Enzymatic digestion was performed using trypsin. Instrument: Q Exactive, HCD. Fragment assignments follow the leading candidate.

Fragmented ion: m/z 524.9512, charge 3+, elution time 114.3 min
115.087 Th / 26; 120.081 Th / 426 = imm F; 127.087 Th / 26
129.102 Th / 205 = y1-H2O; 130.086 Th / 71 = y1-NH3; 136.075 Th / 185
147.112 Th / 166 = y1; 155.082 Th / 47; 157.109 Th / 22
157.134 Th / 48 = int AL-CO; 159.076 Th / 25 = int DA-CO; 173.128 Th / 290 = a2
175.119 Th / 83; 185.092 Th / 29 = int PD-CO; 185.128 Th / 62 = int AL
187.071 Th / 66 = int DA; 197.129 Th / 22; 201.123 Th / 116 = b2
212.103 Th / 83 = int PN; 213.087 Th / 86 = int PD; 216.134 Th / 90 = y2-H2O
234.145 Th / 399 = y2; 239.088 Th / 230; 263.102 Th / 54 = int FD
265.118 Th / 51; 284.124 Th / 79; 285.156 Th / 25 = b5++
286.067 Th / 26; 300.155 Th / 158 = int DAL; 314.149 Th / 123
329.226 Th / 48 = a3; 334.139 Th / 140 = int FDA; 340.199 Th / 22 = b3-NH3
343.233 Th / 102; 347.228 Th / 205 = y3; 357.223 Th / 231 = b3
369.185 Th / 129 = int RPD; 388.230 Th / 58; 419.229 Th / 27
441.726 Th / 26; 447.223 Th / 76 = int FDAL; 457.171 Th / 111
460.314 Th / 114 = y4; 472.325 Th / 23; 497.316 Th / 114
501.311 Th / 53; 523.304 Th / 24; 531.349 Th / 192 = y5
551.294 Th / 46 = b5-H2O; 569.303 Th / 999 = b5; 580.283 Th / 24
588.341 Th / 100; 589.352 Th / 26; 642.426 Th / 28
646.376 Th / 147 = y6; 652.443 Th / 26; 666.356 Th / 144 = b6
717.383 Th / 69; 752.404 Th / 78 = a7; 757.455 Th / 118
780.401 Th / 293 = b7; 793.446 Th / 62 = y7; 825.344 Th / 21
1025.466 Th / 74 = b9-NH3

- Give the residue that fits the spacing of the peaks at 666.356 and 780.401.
  Gap 114.045: asparagine (N), residue mass 114.043.

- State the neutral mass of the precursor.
  Applying (m/z − 1.00728) × 3 yields 1571.832 Da.

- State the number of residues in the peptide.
  Residues: 14.

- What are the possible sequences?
  SLRPDPNFDALISK
Confidence: 0.99

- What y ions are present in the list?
  y1, y2, y3, y4, y5, y6 and y7.

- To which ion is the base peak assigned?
  m/z 569.303 is labelled b5, which refers to the first 5 residues (SLRPD), charge 1+.

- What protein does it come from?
  E3 ubiquitin-protein ligase RING1 (RING1, Q06587), residues 96 to 109; it is shared, with other genes numbering 1.

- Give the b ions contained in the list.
  b2, b3, b5, b6 and b7.